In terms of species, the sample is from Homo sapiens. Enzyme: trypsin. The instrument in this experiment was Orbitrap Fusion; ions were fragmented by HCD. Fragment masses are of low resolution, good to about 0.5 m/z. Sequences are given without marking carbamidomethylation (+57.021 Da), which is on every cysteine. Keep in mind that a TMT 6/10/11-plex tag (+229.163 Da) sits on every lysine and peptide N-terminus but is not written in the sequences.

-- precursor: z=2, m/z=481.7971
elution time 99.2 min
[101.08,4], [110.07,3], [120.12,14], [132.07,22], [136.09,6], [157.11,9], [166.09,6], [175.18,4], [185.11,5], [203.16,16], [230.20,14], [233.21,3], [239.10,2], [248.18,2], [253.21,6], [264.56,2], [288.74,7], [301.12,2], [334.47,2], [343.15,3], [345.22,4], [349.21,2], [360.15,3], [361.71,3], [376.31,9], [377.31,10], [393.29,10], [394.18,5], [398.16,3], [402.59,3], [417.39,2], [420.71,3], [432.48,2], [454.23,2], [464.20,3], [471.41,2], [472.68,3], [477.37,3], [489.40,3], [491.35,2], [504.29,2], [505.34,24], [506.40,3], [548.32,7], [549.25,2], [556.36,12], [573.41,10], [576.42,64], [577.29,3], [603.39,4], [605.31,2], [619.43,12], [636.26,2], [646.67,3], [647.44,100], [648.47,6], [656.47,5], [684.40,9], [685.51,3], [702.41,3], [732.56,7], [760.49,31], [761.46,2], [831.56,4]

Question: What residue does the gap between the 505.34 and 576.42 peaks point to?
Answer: The two peaks differ by 71.08; this matches alanine (A), residue mass 71.04.

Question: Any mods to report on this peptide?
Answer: No, none.

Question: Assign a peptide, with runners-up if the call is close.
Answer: FQAALAL
Chance of being right: 99%

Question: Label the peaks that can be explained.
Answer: 120.12 (immonium F), 132.07 (y1), 203.16 (y2), 349.21 (a1), 377.31 (b1), 477.37 (a2), 505.34 (b2), 506.40 (b2 iso1), 548.32 (a3), 576.42 (b3), 577.29 (b3 iso1), 619.43 (a4), 647.44 (b4), 648.47 (b4 iso1), 760.49 (b5), 761.46 (b5 iso1), 831.56 (b6)

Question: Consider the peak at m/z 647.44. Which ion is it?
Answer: m/z 647.44 is due to b4, that is, the first 4 residues (FQAA), charge 1+.

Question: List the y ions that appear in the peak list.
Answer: y1 and y2.

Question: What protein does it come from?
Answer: KIF-binding protein (KIFBP, Q96EK5), residues 13 to 19; it is shared, with other genes numbering 1.

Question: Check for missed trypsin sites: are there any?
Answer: Missed sites: 0.